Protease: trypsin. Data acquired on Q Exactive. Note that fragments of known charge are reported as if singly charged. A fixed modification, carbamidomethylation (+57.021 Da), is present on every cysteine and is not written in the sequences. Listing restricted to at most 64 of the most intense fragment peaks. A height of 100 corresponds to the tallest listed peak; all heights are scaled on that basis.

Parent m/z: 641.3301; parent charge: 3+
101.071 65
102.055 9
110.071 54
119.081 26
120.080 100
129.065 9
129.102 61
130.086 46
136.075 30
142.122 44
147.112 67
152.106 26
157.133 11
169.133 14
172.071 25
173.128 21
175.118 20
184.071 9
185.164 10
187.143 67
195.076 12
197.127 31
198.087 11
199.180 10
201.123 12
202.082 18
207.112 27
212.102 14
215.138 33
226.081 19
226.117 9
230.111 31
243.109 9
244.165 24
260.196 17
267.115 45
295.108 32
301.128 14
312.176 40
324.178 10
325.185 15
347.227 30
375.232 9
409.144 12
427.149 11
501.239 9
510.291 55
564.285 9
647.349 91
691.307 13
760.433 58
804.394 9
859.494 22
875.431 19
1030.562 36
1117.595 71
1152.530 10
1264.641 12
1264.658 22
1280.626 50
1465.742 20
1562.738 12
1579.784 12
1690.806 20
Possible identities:
* LTQNGGSFSGNVIHYSLK (secure)
Elemental formula: C85H132N24O27
Mass error: -0.5 ppm
Bond coverage: 13 of 17
Stretches of unproven order: L1-T2, G5-S7, G10-N11
Labelled peaks: {"147.112": "y1", "260.196": "y2", "347.227": "y3", "510.291": "y4", "647.349": "y5", "324.178": "y5++", "760.433": "y6", "859.494": "y7", "1030.562": "y9", "1117.595": "y10", "1264.658": "y11", "1465.742": "y14", "1579.784": "y15", "215.138": "b2", "129.102": "y1-H2O", "130.086": "y1-NH3", "1562.738": "y15-NH3", "1690.806": "y16-NH3", "197.127": "b2-H2O", "325.185": "b3-H2O", "187.143": "a2", "172.071": "internal NG", "173.128": "internal SL-CO", "184.071": "internal GGS-H2O", "201.123": "internal SL", "202.082": "internal GGS", "212.102": "internal TQ-H2O", "230.111": "internal TQ", "243.109": "internal QN", "301.128": "internal HY", "101.071": "Imm-Q", "110.071": "Imm-H", "120.080": "Imm-F", "136.075": "Imm-Y"}